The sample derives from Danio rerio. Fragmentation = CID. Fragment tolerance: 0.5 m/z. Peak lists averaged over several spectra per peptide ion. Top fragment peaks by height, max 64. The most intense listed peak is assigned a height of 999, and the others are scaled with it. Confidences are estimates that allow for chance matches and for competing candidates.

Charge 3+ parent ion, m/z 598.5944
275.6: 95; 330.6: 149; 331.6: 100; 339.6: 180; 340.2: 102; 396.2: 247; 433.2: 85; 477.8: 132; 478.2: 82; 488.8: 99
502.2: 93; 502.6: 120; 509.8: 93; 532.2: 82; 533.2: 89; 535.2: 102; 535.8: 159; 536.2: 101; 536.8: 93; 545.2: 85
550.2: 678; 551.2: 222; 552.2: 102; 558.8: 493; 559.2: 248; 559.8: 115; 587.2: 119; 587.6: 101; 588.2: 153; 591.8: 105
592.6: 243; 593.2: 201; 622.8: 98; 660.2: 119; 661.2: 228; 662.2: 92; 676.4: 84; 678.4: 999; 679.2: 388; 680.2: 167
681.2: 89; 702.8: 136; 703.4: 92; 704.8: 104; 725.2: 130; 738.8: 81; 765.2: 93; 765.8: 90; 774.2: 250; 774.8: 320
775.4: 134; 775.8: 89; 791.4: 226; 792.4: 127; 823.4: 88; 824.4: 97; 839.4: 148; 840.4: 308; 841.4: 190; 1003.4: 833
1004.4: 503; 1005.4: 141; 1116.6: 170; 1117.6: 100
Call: VFADYEDYIQC(cam)QDK
Certainty: very high
Formula: C79H112N18O28S; Explained intensity: 53%; Residues the ladder does not order: V1-F2, Y5-E6, Q12-D13
Fragment matches: [(678.4, "y5"), (1003.4, "b8"), (550.2, "y4"), (1004.4, "b8 M+1"), (558.8, "b9++"), (774.8, "y12++"), (840.4, "b7"), (791.4, "y6"), (551.2, "y4 M+1"), (841.4, "b7 M+1"), (1116.6, "b9"), (702.8, "b11++"), (477.8, "y7++"), (725.2, "b6"), (792.4, "y6 M+1"), (535.2, "y8++"), (1117.6, "b9 M+1"), (622.8, "b10++"), (824.4, "b13++"), (502.2, "b8++"), (533.2, "y4-NH3"), (433.2, "b4"), (738.8, "y11++")]